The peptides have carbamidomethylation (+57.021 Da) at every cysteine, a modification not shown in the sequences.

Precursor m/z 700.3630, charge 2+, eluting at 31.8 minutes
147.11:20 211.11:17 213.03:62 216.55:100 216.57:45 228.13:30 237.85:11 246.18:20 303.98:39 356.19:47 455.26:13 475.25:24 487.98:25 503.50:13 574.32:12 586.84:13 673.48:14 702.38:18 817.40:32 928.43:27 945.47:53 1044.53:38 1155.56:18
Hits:
1) LNQVQDQVNDVK, probability 0.99
PTMs: none | Elemental formula: C58H98N18O22 | Monoisotopic mass: 1398.7103 Da | Bonds covered: 9 of 11 | From protein: Si:ch73-234b20.5 (si:ch73-234b20.5, A0A8M1P6T1) | Organism: Danio rerio | Precursor neutral mass: 1398.711 Da | Residues the ladder does not order: L1-N2, N9-D10
Peak assignments:
147.11 → y(1)
211.11 → b(2)-NH3
228.13 → b(2)
246.18 → y(2)
356.19 → b(3)
455.26 → b(4)
475.25 → y(4)
574.32 → y(5)
702.38 → y(6)
817.40 → y(7)
928.43 → y(8)-NH3
945.47 → y(8)
1044.53 → y(9)
1155.56 → y(10)-NH3

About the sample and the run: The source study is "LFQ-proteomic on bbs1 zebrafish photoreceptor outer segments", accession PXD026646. Sample from Danio rerio. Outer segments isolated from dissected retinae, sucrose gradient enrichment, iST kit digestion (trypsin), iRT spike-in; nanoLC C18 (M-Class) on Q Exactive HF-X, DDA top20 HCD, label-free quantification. The sample: material: photoreceptor outer segments (retina); genotype: bbs1 knockout; time: adult, 5 months; extract: sucrose gradient enriched outer segments. The protein sample was treated with trypsin for digestion. Fragmentation: HCD.